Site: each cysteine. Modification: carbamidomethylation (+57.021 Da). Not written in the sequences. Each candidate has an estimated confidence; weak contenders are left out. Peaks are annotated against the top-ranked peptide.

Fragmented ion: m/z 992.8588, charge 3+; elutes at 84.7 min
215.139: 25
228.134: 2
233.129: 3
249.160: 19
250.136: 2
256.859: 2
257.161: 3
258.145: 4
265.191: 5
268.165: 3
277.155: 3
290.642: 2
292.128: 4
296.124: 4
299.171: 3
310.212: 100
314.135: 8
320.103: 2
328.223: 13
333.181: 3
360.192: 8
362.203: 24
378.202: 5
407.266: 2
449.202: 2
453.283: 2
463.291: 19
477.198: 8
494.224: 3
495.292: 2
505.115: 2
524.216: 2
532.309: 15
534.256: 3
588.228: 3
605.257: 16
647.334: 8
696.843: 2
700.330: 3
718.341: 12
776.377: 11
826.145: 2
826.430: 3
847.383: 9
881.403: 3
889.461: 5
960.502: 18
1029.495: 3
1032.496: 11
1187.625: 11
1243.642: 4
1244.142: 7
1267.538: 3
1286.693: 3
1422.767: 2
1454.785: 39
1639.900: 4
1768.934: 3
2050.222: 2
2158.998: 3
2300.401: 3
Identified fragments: [(362.203, "y3"), (532.309, "y5"), (647.334, "y6"), (776.377, "y7"), (889.461, "y8"), (960.502, "y9"), (1187.625, "y11"), (1286.693, "y12"), (1454.785, "y14"), (1639.900, "y16"), (1768.934, "y17"), (1243.642, "y23(2+)"), (215.139, "b2"), (328.223, "b3"), (257.161, "y2-H2O"), (258.145, "y2-NH3"), (310.212, "b3-H2O"), (228.134, "internal NI"), (249.160, "internal LY-CO"), (268.165, "internal PAV"), (277.155, "internal LY"), (292.128, "internal YQ"), (296.124, "internal PSE-H2O"), (299.171, "internal NIA"), (314.135, "internal PSE"), (360.192, "internal TLY-H2O"), (378.202, "internal TLY"), (477.198, "internal YPSE"), (495.292, "internal PAVNI"), (534.256, "internal EYQI"), (605.257, "internal PSEYQ"), (718.341, "internal PSEYQI"), (1244.142, "y23(2+) iso1")]
Candidate peptides:
  LTLYPSEYQIEGKPAVNIALEDAVSQK: confident
Molecular formula: C134H214N32O44 | Precursor error: +1.8 ppm | Intensity explained: 79% | Backbone bonds with an ion: 14 of 26 | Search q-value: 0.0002 | Order not shown by the fragments: L1-T2, P5-I10, G12-K13, P14-A15, N17-I18, A23-V24, S25-K27

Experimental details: Peptides were generated by digestion with trypsin. Recorded on Q Exactive.